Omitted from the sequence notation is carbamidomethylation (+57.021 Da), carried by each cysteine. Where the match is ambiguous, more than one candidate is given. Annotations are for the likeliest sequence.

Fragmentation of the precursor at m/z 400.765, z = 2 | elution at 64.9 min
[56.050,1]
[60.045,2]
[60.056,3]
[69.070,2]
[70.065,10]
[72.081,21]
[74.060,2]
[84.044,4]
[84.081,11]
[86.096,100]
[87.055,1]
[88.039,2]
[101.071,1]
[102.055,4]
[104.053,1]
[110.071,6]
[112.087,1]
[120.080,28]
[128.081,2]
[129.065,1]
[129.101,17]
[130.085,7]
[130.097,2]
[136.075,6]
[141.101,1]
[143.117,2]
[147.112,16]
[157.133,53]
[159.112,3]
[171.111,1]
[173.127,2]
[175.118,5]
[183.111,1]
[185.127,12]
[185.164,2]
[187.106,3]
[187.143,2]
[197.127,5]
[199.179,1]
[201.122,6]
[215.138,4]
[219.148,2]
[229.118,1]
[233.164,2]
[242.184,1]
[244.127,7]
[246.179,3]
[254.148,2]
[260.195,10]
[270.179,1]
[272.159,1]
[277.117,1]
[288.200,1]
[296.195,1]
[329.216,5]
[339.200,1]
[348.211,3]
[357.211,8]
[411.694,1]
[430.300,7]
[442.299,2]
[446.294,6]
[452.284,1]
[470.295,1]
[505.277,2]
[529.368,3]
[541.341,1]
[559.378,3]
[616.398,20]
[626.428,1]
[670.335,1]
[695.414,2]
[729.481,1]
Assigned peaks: 147.11: y1, 260.20: y2, 430.30: y4, 529.37: y5, 616.40: y6, 729.48: y7, 185.13: b2, 272.16: b3, 129.10: y1-18, 130.09: y1-17, 242.18: y2-18, 254.15: b3-18, 157.13: a2, 143.12: internal GL-28, 159.11: internal SV-28, 171.11: internal GL, 173.13: internal LS-28, 183.11: internal LS-18, 187.11: internal SV, 201.12: internal LS, 244.13: internal SVG, 270.18: internal VGL, 357.21: internal LSVG, 60.05: imm S, 72.08: imm V, 84.08: imm K-17, 86.10: imm L/I
Potential peptides:
- ALSVGLIK, 0.99
PTMs: none | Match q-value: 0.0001 | Protein: 26S proteasome non-ATPase regulatory subunit 13 (PSMD13, A0A671WTY6) | Organism: Sparus aurata

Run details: The origin of the sample is Sparus aurata. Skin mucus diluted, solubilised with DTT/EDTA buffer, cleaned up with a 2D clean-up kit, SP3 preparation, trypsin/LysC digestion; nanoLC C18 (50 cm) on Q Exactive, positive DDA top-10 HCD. Recorded for this sample: material: skin mucus; treatment: hypoxia. Peptides were generated by digestion with trypsin. Data acquired on Q Exactive.